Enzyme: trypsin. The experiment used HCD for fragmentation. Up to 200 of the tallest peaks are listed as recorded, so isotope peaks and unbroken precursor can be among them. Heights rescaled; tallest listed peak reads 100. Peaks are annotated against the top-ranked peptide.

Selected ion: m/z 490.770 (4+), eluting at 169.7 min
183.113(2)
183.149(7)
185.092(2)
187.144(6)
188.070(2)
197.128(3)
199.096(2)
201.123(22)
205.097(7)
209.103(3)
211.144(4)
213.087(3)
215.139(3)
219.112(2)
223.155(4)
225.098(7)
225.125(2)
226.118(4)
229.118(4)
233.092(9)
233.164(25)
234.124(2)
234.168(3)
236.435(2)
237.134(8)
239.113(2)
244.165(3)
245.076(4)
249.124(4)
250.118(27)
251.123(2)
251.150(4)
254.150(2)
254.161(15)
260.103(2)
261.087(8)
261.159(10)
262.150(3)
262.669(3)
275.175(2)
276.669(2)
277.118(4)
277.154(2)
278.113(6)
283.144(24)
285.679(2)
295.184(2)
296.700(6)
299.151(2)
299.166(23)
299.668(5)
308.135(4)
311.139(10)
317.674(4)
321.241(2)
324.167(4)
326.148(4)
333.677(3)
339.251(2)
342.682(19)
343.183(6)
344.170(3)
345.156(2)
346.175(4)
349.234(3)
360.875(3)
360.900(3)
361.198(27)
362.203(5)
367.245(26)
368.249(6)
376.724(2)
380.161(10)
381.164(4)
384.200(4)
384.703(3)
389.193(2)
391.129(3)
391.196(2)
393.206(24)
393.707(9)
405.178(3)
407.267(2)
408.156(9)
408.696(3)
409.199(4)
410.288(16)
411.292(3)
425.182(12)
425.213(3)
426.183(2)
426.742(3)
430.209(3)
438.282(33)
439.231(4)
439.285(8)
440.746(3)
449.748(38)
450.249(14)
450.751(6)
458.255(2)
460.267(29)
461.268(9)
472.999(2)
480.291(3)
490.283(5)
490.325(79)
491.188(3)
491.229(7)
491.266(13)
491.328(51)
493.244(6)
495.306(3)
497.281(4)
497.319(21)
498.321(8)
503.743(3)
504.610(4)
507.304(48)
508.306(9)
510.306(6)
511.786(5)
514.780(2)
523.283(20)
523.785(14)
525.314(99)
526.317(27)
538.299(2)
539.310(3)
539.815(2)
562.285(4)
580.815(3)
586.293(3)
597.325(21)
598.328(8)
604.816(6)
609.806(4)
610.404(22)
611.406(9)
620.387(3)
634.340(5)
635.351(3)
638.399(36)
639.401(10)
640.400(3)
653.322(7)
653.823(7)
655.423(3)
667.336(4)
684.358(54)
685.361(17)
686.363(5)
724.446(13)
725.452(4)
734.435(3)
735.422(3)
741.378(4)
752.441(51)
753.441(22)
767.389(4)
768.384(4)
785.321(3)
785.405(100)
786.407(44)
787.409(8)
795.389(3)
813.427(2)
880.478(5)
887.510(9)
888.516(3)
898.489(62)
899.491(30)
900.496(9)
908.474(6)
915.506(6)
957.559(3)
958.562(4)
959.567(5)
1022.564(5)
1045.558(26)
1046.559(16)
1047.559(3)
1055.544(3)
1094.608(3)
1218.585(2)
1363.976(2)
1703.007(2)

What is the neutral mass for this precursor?
From (m/z − 1.00728) × 4 we get 1959.051 Da.

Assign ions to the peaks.
361.198 [y2 +WR] | 460.267 [y3 +V] | 597.325 [y4 +H] | 299.166 [y4^2] | 684.358 [y5 +S] | 342.682 [y5^2] | 785.405 [y6 +T] | 393.206 [y6^2] | 898.489 [y7 +L] | 449.748 [y7^2] | 1045.558 [y8 +F] | 523.283 [y8^2] | 604.816 [y9^2 +Y] | 254.161 [b2 +RP] | 367.245 [b3 +I] | 438.282 [b4 +A] | 525.314 [b5 +S] | 638.399 [b6 +L] | 752.441 [b7 +N] | 376.724 [b7^2] | 915.506 [b8 +Y] | 458.255 [b8^2] | 344.170 [y2-17] | 667.336 [y5-17] | 333.677 [y5-18^2] | 767.389 [y6-18] | 768.384 [y6-17] | 384.200 [y6-18^2] | 880.478 [y7-18] | 440.746 [y7-18^2] | 653.322 [y10-17^2] | 237.134 [b2-17] | 349.234 [b3-18] | 507.304 [b5-18] | 620.387 [b6-18] | 734.435 [b7-18] | 339.251 [a3] | 410.288 [a4] | 497.319 [a5] | 610.404 [a6] | 724.446 [a7] | 887.510 [a8] | 183.113 [int. SL-18] | 183.149 [int. PI-28] | 187.144 [int. LT-28] | 197.128 [int. LT-18] | 201.123 [int. SL] | 211.144 [int. PI] | 215.139 [int. LT] | 225.098 [int. SH] | 233.164 [int. FL-28] | 250.118 [int. NY-28] | 261.159 [int. FL] | 278.113 [int. NY] | 283.144 [int. YF-28] | 308.135 [int. TSH-18] | 311.139 [int. YF] | 324.167 [int. SHV] | 326.148 [int. TSH] | 391.196 [int. LNY] | 425.182 [int. NYF] | 425.213 [int. TSHV] | 439.231 [int. LTSH] | 234.168 [int. FL-28 isotope] | 251.123 [int. NY-28 isotope] | 299.668 [y4^2 isotope] | 343.183 [y5^2 isotope] | 362.203 [y2 isotope] | 368.249 [b3 isotope] | 384.703 [y6-18^2 isotope] | 393.707 [y6^2 isotope] | 411.292 [a4 isotope] | 426.183 [int. NYF isotope] | 439.285 [b4 isotope] | 450.249 [y7^2 isotope] | 450.751 [y7^2 2nd isotope] | 461.268 [y3 isotope] | 498.321 [a5 isotope] | 508.306 [b5-18 isotope] | 523.785 [y8^2 isotope] | 526.317 [b5 isotope] | 598.328 [y4 isotope] | 611.406 [a6 isotope] | 639.401 [b6 isotope] | 640.400 [b6 2nd isotope] | 653.823 [y10-17^2 isotope] | 685.361 [y5 isotope] | 686.363 [y5 2nd isotope] | 725.452 [a7 isotope] | 753.441 [b7 isotope] | 786.407 [y6 isotope] | 787.409 [y6 2nd isotope] | 888.516 [a8 isotope] | 899.491 [y7 isotope] | 900.496 [y7 2nd isotope] | 1046.559 [y8 isotope] | 1047.559 [y8 2nd isotope]

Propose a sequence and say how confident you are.
#1 RPIASLNYFLTSHVWR [99%]

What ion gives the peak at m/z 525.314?
The peak at m/z 525.314 belongs to b5, i.e. the first 5 residues (RPIAS), charge 1+.

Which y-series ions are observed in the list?
y2, y3, y4, y5, y6, y7, y8 and y9.